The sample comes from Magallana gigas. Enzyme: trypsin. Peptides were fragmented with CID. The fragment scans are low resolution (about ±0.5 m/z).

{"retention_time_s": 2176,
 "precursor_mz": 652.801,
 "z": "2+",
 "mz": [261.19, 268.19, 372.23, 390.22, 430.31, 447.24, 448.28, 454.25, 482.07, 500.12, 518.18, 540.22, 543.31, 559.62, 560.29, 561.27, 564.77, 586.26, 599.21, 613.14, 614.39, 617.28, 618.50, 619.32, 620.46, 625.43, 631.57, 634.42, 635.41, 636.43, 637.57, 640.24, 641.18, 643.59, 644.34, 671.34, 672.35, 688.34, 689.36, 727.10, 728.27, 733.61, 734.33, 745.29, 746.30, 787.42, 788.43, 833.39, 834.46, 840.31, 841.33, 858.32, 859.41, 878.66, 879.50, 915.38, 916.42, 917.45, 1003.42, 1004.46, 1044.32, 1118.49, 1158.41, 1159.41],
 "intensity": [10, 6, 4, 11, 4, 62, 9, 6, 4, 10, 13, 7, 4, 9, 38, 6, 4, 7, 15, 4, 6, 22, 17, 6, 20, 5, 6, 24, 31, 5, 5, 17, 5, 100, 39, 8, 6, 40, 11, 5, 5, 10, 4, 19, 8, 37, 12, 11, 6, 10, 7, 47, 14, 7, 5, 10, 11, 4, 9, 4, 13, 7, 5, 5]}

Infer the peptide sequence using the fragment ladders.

A neutral mass of 1303.587 Da follows from the precursor at m/z 652.801 with charge 2+.

From a start of water plus a proton (19.018), the y ions read from the C-terminal end:
y2 261.19: +242.17 = tentatively E + L/I, or K/Q + N, order unknown
y3 390.22: +129.03 = E
y4 447.24: +57.02 = G
y5 560.29: +113.05 = L/I
y6 688.34: +128.05 = K/Q
y7 787.42: +99.08 = V
y8 916.42: +129.00 = E
y9 1003.42: +87.00 = S
y10 1118.49: +115.07 = D
Subtract the last y ion from the whole peptide (MH+): 186.10 = tentatively W, or A + D, or E + G, or S + V, order unknown

b ions: N-terminus first, starting mass one proton (1.007):
b 518.18: +517.17 = a gap that this step does not resolve
b 617.28: +99.10 = V
b 745.29: +128.01 = K/Q
b 858.32: +113.03 = L/I
b 915.38: +57.06 = G
b 1044.32: +128.94 = E
b 1158.41: +114.09 = N
Interval from the last b ion to the full peptide (MH+ less H2O): 128.17 = K/Q

So far the sequence reads <gap 186.10>DSEV(K/Q)LGEN(K/Q), with masses in place of the unread parts. Read L as L or I.

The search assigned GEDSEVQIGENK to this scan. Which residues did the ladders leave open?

GE accounts for the 186.10 gap (calc. 186.064).
Its calculated mass is 1303.589 Da, and the precursor gives 1303.587.

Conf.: 0.99
Peak identities: {"y2": 261.19, "y3-H2O": 372.23, "y3": 390.22, "y4": 447.24, "y4+i": 448.28, "b5-H2O": 500.12, "b5": 518.18, "y5-NH3": 543.31, "y5": 560.29, "y5+i": 561.27, "b6-H2O": 599.21, "b6": 617.28, "precursor-H2O^2": 643.59, "y6-NH3": 671.34, "y6": 688.34, "y6+i": 689.36, "b7-NH3": 728.27, "b7": 745.29, "b7+i": 746.30, "y7": 787.42, "y7+i": 788.43, "b8-H2O": 840.31, "b8": 858.32, "b8+i": 859.41, "b9": 915.38, "y8": 916.42, "y8+i": 917.45, "y9": 1003.42, "y9+i": 1004.46, "b10": 1044.32, "y10": 1118.49, "b11": 1158.41}